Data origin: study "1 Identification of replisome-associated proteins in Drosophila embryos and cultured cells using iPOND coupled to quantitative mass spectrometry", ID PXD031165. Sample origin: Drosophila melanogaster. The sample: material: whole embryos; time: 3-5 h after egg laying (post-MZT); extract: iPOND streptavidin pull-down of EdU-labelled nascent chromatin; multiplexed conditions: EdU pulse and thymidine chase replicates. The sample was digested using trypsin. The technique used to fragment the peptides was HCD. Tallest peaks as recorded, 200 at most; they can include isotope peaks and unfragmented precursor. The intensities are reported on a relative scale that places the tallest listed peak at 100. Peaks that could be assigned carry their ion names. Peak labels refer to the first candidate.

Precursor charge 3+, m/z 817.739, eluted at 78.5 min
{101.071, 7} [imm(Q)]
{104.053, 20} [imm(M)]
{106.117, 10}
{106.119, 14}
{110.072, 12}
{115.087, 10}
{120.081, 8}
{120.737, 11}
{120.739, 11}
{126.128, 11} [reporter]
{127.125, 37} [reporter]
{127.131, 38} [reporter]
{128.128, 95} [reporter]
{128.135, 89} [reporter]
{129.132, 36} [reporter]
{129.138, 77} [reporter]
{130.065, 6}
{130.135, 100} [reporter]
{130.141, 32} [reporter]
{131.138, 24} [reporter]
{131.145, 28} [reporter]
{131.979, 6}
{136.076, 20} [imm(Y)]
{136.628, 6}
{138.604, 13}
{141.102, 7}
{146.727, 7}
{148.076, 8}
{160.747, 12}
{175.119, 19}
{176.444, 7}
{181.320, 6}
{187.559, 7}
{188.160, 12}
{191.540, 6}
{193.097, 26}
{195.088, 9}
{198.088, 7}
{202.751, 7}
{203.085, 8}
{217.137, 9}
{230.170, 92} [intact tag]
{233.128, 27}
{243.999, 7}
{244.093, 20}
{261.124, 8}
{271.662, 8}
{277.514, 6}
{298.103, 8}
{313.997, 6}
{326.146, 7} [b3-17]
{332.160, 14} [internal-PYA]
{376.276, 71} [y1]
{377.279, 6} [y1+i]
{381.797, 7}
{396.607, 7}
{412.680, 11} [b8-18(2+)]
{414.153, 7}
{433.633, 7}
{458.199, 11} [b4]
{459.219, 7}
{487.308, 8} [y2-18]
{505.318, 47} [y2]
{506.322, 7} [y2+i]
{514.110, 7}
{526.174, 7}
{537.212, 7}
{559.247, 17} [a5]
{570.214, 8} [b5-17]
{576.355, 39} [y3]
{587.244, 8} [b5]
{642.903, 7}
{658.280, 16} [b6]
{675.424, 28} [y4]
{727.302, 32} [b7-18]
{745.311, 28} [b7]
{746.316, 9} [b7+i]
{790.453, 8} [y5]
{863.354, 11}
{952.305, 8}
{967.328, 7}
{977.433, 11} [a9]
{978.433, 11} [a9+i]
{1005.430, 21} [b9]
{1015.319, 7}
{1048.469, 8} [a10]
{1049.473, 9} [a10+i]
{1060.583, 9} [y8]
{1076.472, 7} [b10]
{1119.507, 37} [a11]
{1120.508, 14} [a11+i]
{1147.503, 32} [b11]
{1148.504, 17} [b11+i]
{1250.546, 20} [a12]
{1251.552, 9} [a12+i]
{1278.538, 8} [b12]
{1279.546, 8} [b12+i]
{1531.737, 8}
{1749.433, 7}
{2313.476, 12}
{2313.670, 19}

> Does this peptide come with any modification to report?
Yes, a TMT 6/10/11-plex tag on K21.

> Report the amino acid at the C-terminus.
K, lysine.

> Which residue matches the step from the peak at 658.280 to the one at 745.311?
Gap of 87.031 observed, consistent with residue mass 87.032 for serine (S).

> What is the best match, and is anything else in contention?
ADRDEASPYAAMLAAQDVAEK[TMT6plex]
ID confidence: high

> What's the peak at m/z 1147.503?
The ion at m/z 1147.503 is b11, corresponding to the first 11 residues (ADRDEASPYAA), charge 1+.